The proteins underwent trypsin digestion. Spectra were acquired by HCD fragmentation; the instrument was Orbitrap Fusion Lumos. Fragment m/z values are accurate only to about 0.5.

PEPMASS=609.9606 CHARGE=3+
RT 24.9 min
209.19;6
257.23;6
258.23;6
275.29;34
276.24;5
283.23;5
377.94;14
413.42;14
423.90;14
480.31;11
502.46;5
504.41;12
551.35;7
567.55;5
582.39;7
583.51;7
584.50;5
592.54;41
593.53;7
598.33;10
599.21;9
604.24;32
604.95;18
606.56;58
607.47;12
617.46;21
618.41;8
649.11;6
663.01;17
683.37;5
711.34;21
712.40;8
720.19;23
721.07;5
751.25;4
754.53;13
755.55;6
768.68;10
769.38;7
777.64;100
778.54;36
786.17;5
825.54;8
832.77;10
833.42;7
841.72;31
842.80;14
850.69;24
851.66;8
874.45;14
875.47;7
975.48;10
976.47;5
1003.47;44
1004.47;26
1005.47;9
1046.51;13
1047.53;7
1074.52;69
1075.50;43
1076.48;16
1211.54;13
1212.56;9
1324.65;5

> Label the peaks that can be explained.
- y2, 275.29
- y4, 504.41
- y5, 617.46
- y6, 754.53
- y6^2, 377.94
- y7, 825.54
- y7^2, 413.42
- b4, 582.39
- b5, 711.34
- b6, 874.45
- b7, 1003.47
- b7^2, 502.46
- b8, 1074.52
- b9, 1211.54
- b9^2, 606.56
- b10, 1324.65
- b10^2, 663.01
- b11^2, 720.19
- b11^3, 480.31
- b12^2, 777.64
- b13^2, 841.72
- y2-H2O, 257.23
- b12-H2O^2, 768.68
- a2, 283.23
- a5, 683.37
- p-H2O^3, 604.24
- y5 iso1, 618.41
- b5 iso1, 712.40
- y6 iso1, 755.55
- b6 iso1, 875.47
- b7 iso1, 1004.47
- b8 iso1, 1075.50
- b9 iso1, 1212.56

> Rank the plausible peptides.
1. YFRDEYEAHINDKK, confident

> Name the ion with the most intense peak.
Ion b12^2 is the peak at m/z 777.64: the first 12 residues (YFRDEYEAHIND), charge 2+.

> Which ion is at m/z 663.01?
m/z 663.01 is due to b10^2, that is, the first 10 residues (YFRDEYEAHI), charge 2+.

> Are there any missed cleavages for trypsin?
2, located after R3 and K13.